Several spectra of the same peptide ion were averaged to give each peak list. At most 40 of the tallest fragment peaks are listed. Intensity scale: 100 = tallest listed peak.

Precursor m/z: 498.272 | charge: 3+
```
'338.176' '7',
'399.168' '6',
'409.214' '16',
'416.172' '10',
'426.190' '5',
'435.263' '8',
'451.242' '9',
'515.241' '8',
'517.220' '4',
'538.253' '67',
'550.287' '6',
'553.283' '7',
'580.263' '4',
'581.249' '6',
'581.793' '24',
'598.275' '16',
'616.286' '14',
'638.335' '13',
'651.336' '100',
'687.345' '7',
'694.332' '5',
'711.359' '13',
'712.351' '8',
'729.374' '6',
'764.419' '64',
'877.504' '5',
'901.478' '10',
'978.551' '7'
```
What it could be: {"TANEVTILIEAYR": "99%"}
Modified residues: none; Formula: C66H109N17O22; Monoisotopic mass: 1491.7933 Da; Matched intensity: 75%; Residues whose order the peaks leave open: T1-E4, Y12-R13
Annotation: 338.176 [y2]; 409.214 [y3]; 416.172 [b4]; 515.241 [b5]; 538.253 [y4]; 598.275 [b6-H2O]; 616.286 [b6]; 651.336 [y5]; 711.359 [b7-H2O]; 712.351 [b7-NH3]; 729.374 [b7]; 764.419 [y6]; 877.504 [y7]; 978.551 [y8]

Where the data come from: Species: Zea mays. Fragmented by CID.